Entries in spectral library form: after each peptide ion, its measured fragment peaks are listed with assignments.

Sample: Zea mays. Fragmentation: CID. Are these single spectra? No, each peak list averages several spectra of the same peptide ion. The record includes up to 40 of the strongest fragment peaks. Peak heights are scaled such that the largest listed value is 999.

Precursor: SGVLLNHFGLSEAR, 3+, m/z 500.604
244.124 [95] [b3]
246.152 [94] [y2]
252.102 [62] [int NH]
365.186 [74] [int LNH]
450.276 [81]
458.729 [274] [y8++]
462.223 [152] [y4]
478.268 [92] [int LLNH]
498.723 [78]
515.749 [279] [y9++]
563.780 [108] [y10-NH3++]
564.274 [101] [y10-NH3++ 13C]
572.289 [458] [y10++]
575.302 [110] [y5]
577.778 [46]
597.341 [114]
620.314 [168] [y11-NH3++]
625.336 [74]
628.831 [999] [y11++]
632.327 [746] [y6]
669.855 [62] [y12-NH3++]
678.366 [167] [y12++]
698.368 [68] [y13-NH3++]
706.876 [221] [y13++]
779.393 [726] [y7]
916.451 [197] [y8]
1030.495 [152] [y9]
Estimated probability: 0.99

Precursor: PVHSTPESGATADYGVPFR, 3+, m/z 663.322
402.207 [146] [y3-NH3]
418.193 [121] [b8++]
419.233 [828] [y3]
446.706 [141] [b9++]
482.223 [221] [b10++]
518.302 [143] [y4]
522.259 [225] [b5]
523.746 [455] [b11-H2O++]
532.747 [221] [b11++]
558.258 [165]
559.256 [200] [b12-H2O++]
564.306 [321]
566.272 [222]
566.776 [230]
575.322 [865] [y5]
625.776 [437] [b13++]
657.308 [241] [prec-H2O+++]
657.796 [245]
658.299 [355]
693.317 [530]
738.383 [840] [y6]
748.351 [224] [b7]
750.367 [139]
802.347 [179]
835.385 [170] [b8]
853.408 [999] [y7]
880.346 [141]
880.855 [329]
892.409 [333] [b9]
924.444 [562] [y8]
937.393 [257]
949.455 [130]
963.439 [582] [b10]
986.451 [94]
1025.493 [243] [y9]
1046.510 [328]
1047.511 [345]
1071.442 [151]
1114.512 [139]
1250.558 [106] [b13]
Estimated probability: 0.99

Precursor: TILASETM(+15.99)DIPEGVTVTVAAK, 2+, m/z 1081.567
289.183 [119] [y3]
328.219 [144] [b3]
399.253 [143] [b4]
486.285 [162] [b5]
489.296 [306] [y5]
597.315 [186] [b6-H2O]
615.324 [140] [b6]
689.407 [244] [y7]
716.370 [151] [b7]
845.498 [155] [y9]
863.407 [90] [b8]
917.946 [150] [y18++]
974.491 [147] [y19++]
978.432 [223] [b9]
1063.517 [106] [a10]
1071.591 [999] [y11]
1073.048 [228] [prec-NH3++]
1073.521 [315]
1074.508 [147]
1083.529 [340]
1091.513 [613] [b10]
1184.676 [88] [y12]
Estimated probability: 0.99

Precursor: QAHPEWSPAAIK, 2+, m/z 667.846
260.192 [32] [y2]
292.135 [37]
320.128 [126] [b3-NH3]
337.156 [210] [b3]
499.317 [103] [y5]
499.760 [44] [y9++]
502.722 [48] [b9++]
529.736 [27] [b10-NH3++]
546.224 [57] [b5-NH3]
559.289 [67] [y10-H2O++]
563.249 [47] [b5]
568.289 [203] [y10++]
586.345 [91] [y6]
603.810 [41] [y11++]
637.262 [41]
650.824 [39]
658.832 [388] [prec-H2O++]
659.325 [999] [prec-NH3++]
732.302 [60] [b6-NH3]
739.330 [65]
749.329 [52] [b6]
772.423 [88] [y7]
801.329 [49]
819.332 [93] [b7-NH3]
836.357 [122] [b7]
852.415 [34]
901.463 [61] [y8]
987.419 [70] [b9-NH3]
998.517 [596] [y9]
1004.448 [50] [b9]
1057.470 [61] [b10-H2O]
1058.459 [115] [b10-NH3]
1075.484 [184] [b10]
1104.535 [73]
1171.536 [26] [b11-NH3]
1188.565 [50] [b11]
Estimated probability: 0.99

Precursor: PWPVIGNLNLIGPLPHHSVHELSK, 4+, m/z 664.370
284.131 [173] [b2]
297.198 [90]
347.219 [89] [y3]
480.250 [292] [b4]
481.266 [130] [int PVIGN]
565.344 [152] [a5]
576.793 [90] [y10-H2O++]
585.797 [305] [y10++]
593.334 [251] [b5]
602.804 [225]
613.326 [87] [y5]
650.357 [234] [b6]
655.326 [73]
680.284 [78]
690.870 [292] [y12++]
693.419 [70]
702.264 [74]
708.395 [176]
709.388 [174]
715.882 [130]
719.374 [999] [y13++]
747.375 [115] [b7-NH3]
764.401 [453] [b7]
767.412 [154] [y14-NH3++]
775.915 [622] [y14++]
791.103 [102] [y22+++]
821.469 [96]
832.454 [173] [y15++]
832.957 [243] [y15++ 13C]
850.491 [120]
877.481 [80] [b8]
878.478 [187]
880.963 [89] [y16-NH3++]
889.471 [420] [y16++]
936.472 [107] [y8]
991.528 [316] [b9]
1088.587 [76]
1105.620 [95]
1170.587 [115] [y10]
1172.598 [167]
Estimated probability: 0.99

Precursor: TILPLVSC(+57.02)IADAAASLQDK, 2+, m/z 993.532
215.135 [108] [b2]
310.209 [84] [b3-H2O]
328.219 [148] [b3]
425.275 [86] [b4]
514.315 [95]
538.351 [119] [b5]
590.306 [183] [y5]
637.419 [254] [b6]
732.381 [66] [y7]
803.418 [116] [y8]
829.911 [812] [y16++]
830.413 [999] [y16++ 13C]
838.491 [84]
865.428 [72]
886.454 [378] [y17++]
989.474 [156] [y10]
1016.534 [108]
1102.559 [79] [y11]
1185.637 [39]
1230.648 [76]
1349.625 [145] [y13]
1448.698 [58] [y14]
Estimated probability: 0.99